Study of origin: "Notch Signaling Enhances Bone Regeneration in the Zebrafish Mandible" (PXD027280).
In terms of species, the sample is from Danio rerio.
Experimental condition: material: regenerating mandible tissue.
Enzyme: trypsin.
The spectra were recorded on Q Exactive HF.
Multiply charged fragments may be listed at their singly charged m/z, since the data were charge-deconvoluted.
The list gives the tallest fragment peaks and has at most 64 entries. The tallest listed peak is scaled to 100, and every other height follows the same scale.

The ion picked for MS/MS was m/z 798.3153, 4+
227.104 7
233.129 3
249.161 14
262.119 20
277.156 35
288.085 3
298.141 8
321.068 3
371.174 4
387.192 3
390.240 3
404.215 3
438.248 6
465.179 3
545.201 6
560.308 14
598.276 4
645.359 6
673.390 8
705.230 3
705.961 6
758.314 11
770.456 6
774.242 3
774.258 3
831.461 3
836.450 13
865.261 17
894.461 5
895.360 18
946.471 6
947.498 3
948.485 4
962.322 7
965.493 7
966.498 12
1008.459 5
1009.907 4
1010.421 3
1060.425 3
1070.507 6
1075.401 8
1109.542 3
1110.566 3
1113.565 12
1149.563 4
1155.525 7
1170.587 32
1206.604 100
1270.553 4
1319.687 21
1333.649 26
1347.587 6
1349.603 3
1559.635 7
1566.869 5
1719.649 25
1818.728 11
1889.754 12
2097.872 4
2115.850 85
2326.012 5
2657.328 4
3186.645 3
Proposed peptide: DGEWGC(+57.02)C(+57.02)PLPEAVC(+57.02)C(+57.02)EDFIHC(+57.02)C(+57.02)PHGK (weak); alternatively DGDWAC(+57.02)C(+57.02)PLPEAVC(+57.02)C(+57.02)EDFIHC(+57.02)C(+57.02)PHGK (very weak)
Another sequence also explains some of the peaks.
Assignments (top candidate):
m/z 298.141: internal PEA
m/z 371.174: internal C(+57.02)PL
m/z 438.248: y4
m/z 545.201: b5
m/z 598.276: y5
m/z 705.230: b6
m/z 705.961: y17+++
m/z 758.314: y6
m/z 865.261: b7
m/z 895.360: y7
m/z 962.322: b8
m/z 1008.459: y8
m/z 1009.907: y16++
m/z 1075.401: b9
m/z 1155.525: y9
m/z 1270.553: y10
m/z 1559.635: y12
m/z 1719.649: y13
m/z 1818.728: y14
m/z 1889.754: y15
m/z 2097.872: y17-H2O
m/z 2115.850: y17
m/z 2326.012: y19